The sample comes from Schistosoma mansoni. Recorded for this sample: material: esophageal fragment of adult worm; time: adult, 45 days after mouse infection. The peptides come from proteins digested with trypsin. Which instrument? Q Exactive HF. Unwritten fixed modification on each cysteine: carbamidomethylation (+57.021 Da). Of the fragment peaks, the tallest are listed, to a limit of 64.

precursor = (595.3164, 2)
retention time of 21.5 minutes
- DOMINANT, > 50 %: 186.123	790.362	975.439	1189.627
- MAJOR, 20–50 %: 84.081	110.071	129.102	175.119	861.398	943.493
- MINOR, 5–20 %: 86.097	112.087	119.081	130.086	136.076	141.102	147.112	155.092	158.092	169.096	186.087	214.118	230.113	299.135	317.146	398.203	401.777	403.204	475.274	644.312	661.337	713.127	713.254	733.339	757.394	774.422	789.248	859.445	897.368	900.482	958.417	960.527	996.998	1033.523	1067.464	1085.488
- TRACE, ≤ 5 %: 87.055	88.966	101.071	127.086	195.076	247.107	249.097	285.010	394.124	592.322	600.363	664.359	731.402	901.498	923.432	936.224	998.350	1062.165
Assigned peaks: 175.12 -> y1 | 475.27 -> y4 | 661.34 -> y6 | 774.42 -> y7 | 960.53 -> y9 | 230.11 -> b2 | 317.15 -> b3 | 158.09 -> y1-NH3 | 644.31 -> y6-NH3 | 757.39 -> y7-NH3 | 943.49 -> y9-NH3 | 299.14 -> b3-H2O | 398.20 -> b4-H2O | 1189.63 -> precursor | 86.10 -> L/I immonium | 101.07 -> Q immonium | 112.09 -> R-NH3 immonium
Hits: {"TQSVLGEGSRR": "99%"}
Mods: none
Elemental formula: C47H84N18O18
Theoretical neutral mass: 1188.6211 Da
Mass error: -2.4 ppm
Bonds covered: 6 of 10
Protein match: 40S ribosomal protein S3 (C4Q4Q6)
Organism: Schistosoma mansoni
Precursor neutral mass: 1188.618 Da